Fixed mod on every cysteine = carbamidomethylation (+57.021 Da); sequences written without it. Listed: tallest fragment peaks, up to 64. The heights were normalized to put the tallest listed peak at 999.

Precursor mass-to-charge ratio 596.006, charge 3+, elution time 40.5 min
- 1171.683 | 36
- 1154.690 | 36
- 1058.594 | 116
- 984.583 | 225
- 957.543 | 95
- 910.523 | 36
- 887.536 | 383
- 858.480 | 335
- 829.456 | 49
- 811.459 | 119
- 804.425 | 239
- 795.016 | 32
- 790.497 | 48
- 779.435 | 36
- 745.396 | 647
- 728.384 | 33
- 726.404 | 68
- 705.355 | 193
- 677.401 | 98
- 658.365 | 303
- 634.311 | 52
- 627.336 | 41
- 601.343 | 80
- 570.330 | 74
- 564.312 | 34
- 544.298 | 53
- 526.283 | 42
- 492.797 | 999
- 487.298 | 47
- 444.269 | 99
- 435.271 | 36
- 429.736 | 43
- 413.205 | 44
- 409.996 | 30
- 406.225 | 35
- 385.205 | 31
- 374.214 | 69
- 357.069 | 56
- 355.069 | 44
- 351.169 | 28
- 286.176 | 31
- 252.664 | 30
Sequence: AITDTLLTVLSGNLQAR, probability 0.99
Modifications: none
Theoretical neutral mass: 1784.9996 Da
Bond coverage: 10 of 16
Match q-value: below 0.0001
Stretches of unproven order: A1-T3, D4-L6, Q15-R17
Peak assignments: 374.21 y(3), 487.30 y(4), 601.34 y(5), 658.37 y(6), 745.40 y(7), 858.48 y(8), 429.74 y(8)++, 957.54 y(9), 1058.59 y(10), 1171.68 y(11), 286.18 b(3), 829.46 b(8), 811.46 b(8)-H2O, 910.52 b(9)-H2O
Apparently also in the isolation window: SFGKDVAVPPILEFLR (3+), giving 435.27 y(3), 564.31 y(4), 677.40 y(5), 705.36 b(7), 804.43 b(8), 887.54 y(7), 984.58 y(8), 1154.69 y(10)

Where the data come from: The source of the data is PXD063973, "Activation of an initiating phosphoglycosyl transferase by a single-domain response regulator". Material from Myxococcus xanthus DK 1622 was analysed. Recorded for this sample: strain: DK1622 background; material: cells. Proteins were subjected to digestion with trypsin. Acquisition: HCD on Orbitrap Exploris 480.